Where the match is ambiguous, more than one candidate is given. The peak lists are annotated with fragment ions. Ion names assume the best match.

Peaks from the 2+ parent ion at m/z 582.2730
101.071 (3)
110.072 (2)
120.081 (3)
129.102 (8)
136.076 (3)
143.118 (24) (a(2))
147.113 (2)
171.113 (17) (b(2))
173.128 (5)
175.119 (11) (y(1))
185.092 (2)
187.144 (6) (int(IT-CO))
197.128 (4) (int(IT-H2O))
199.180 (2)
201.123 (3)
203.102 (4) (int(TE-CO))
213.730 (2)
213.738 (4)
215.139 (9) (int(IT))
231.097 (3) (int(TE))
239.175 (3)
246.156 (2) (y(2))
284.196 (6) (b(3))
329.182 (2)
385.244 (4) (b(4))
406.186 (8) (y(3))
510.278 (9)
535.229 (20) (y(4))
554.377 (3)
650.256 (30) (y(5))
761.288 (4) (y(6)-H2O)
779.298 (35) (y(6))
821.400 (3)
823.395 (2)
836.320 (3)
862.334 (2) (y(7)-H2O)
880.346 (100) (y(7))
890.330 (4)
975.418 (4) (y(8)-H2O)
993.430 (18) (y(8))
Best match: GLITEDEC(cam)AR (almost certain)
Formula: C46H78N14O19S
Precursor error: +2.2 ppm
Protein: Flavin mononucleotide hydrolase 1, chloroplatic-like (LOC107775367, A0AC58S9J7)
Measured neutral mass: 1162.531 Da
Order taken from the database: G1-L2

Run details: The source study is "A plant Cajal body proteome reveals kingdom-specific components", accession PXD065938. Taxon: Nicotiana benthamiana. The sample was digested using trypsin. Note that fragments of known charge are reported as if singly charged.